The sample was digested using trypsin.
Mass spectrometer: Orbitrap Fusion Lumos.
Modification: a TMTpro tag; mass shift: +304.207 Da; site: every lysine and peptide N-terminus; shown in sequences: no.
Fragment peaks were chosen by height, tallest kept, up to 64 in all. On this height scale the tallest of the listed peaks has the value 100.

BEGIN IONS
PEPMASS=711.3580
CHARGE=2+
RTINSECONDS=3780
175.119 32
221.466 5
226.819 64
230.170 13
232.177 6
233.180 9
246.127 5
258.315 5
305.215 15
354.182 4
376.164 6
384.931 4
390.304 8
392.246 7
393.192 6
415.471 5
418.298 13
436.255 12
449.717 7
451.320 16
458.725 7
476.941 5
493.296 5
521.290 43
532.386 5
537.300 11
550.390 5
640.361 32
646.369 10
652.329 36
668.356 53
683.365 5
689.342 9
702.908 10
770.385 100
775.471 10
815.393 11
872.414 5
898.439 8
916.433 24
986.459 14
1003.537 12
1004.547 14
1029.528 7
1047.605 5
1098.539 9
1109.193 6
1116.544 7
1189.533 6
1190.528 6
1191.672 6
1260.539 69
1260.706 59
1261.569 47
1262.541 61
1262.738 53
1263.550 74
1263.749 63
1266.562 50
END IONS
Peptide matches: {"MTDYTLSMR": "99%"}
Modifications: only the fixed ones
Calculated monoisotopic mass: 1420.7015 Da
Matched intensity: 25%
Cleavages seen: 8 of 8
Measured neutral mass: 1420.701 Da
Residues whose order the peaks leave open: none
Annotated peaks: 175.119 y1; 393.192 y3; 770.385 y6; 986.459 y8; 436.255 b1; 537.300 b2; 652.329 b3; 815.393 b4; 916.433 b5; 1029.528 b6; 1116.544 b7; 376.164 y3-NH3; 898.439 b5-H2O; 1098.539 b7-H2O; 305.215 tag ion